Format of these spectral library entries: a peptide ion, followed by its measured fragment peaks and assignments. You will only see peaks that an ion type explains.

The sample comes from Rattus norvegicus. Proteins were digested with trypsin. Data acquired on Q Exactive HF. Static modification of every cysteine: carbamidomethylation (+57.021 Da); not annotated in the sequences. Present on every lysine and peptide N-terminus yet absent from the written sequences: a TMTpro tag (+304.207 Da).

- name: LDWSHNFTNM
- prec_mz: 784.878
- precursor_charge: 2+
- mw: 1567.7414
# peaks
1204.607 : 15 "b_7"
1176.612 : 11 "a_7"
1057.539 : 77 "b_6"
943.497 : 42 "b_5"
925.486 : 24 "b_5-H2O"
915.501 : 27 "a_5"
806.438 : 88 "b_4"
788.427 : 24 "b_4-H2O"
778.443 : 8 "a_4"
719.405 : 23 "b_3"
691.411 : 7 "a_3"
644.328 : 11 "b_8-H2O++"
533.326 : 39 "b_2"
418.299 : 13 "b_1"
305.215 : 12 "tag ion"
262.119 : 7 "internal-NF"
252.109 : 11 "internal-HN"
159.092 : 9 "Imm-W"
120.081 : 23 "Imm-F"
110.071 : 100 "Imm-H"
END
Confidence: near certain

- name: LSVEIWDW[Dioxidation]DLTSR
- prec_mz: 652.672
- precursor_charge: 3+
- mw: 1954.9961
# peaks
1223.570 : 8 "y_9"
1110.486 : 50 "y_8"
1093.459 : 4 "y_8-NH3"
1092.470 : 4 "y_8-H2O"
924.406 : 57 "y_7"
846.526 : 24 "b_5"
818.530 : 5 "a_5"
809.379 : 26 "y_6"
792.352 : 15 "y_6-NH3"
733.442 : 100 "b_4"
705.447 : 11 "a_4"
635.210 : 3 "internal-WDW[Dioxidation]D"
604.399 : 30 "b_3"
591.310 : 10 "y_5"
586.388 : 8 "b_3-H2O"
576.404 : 6 "a_3"
505.331 : 28 "b_2"
487.320 : 9 "b_2-H2O"
476.283 : 20 "y_4"
449.130 : 5 "internal-DW[Dioxidation]D"
418.299 : 14 "b_1"
390.304 : 3 "a_1"
363.199 : 10 "y_3"
334.103 : 3 "internal-DW[Dioxidation]"
305.215 : 3 "tag ion"
302.114 : 4 "internal-WD"
262.151 : 7 "y_2"
175.119 : 8 "y_1"
159.092 : 49 "Imm-W"
END
Confidence: very likely